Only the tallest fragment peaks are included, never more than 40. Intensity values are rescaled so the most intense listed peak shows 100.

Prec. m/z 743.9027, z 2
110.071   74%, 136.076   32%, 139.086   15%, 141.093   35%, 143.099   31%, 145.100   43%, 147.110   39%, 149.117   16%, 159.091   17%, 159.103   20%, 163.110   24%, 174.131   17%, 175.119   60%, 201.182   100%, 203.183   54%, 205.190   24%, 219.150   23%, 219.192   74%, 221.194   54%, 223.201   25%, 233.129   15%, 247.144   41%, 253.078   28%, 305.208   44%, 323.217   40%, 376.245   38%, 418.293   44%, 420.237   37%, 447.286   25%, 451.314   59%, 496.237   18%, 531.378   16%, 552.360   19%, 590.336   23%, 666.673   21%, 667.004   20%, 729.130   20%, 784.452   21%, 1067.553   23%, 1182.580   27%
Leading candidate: [iTRAQ8plex]-DAVYEVFPSR
Match confidence: 50%
Other candidates: anything else - 50%
Measured neutral mass: 1485.791 Da
Peaks accounted for: Y immonium (136.076); y1 (175.119); b1 (420.237); b3 (590.336); y9 (1067.553)

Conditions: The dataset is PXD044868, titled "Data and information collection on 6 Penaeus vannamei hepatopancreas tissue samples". The specimen is from Penaeus vannamei. Proteins were subjected to digestion with trypsin. Mass spectrometer used: Q Exactive HF.